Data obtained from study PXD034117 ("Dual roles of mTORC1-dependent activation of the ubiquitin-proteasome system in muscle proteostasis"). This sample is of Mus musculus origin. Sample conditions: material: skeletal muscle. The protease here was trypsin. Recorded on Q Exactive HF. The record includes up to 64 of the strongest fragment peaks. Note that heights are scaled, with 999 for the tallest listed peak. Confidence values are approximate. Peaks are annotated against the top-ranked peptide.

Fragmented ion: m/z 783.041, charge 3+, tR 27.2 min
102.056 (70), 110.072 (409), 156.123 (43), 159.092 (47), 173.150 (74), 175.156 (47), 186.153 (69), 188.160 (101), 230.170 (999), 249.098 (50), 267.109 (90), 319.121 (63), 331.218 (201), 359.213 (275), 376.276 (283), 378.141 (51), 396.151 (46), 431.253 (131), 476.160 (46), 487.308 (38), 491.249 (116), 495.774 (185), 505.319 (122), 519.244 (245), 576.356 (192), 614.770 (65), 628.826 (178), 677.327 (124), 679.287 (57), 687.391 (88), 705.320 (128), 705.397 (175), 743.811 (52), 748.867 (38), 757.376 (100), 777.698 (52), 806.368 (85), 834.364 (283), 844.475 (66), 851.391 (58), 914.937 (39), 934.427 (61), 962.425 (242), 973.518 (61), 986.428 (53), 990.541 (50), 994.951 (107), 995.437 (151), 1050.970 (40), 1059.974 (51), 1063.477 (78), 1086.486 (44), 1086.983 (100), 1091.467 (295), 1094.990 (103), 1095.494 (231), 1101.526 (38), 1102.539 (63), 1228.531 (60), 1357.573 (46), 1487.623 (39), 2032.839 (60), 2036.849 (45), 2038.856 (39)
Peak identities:
mz,ion
376.28,y1+
505.32,y2+
576.36,y3+
705.40,y4+
431.25,y5++
990.54,y6+
495.77,y6++
628.83,y8++
757.38,y10++
914.94,y12++
994.95,y13++
359.21,b1+
519.24,b2+
705.32,b3+
834.36,b4+
962.43,b5+
1091.47,b6+
1228.53,b7+
614.77,b7++
1357.57,b8+
679.29,b8++
743.81,b9++
986.43,b13++
487.31,y2-H2O+
687.39,y4-H2O+
844.48,y5-NH3+
973.52,y6-NH3+
748.87,y10-NH3++
331.22,a1+
491.25,a2+
677.33,a3+
806.37,a4+
934.43,a5+
1063.48,a6+
249.10,internal-EH-H2O
267.11,internal-EH
378.14,internal-EHE-H2O
396.15,internal-EHE
476.16,internal-C(+57.02)WE
102.06,immonium E
110.07,immonium H
159.09,immonium W
230.17,whole tag
First choice: (+229.16)-EC(+57.02)WEQEHEEREAEK(+229.16)
Posterior probability: 0.99
Mods: a TMT 6/10/11-plex tag on the N-terminus, carbamidomethylation on C2 and a TMT 6/10/11-plex tag on K14
Chemical formula: C93[13C]8H153N25[15N]2O35S
Cleavages seen: 13 of 13
From protein: Troponin I, slow skeletal muscle (Tnni1, Q9WUZ5)
Location: 28-41
Taxon: Mus musculus
Observed mass: 2346.101 Da
Residues the ladder does not order: none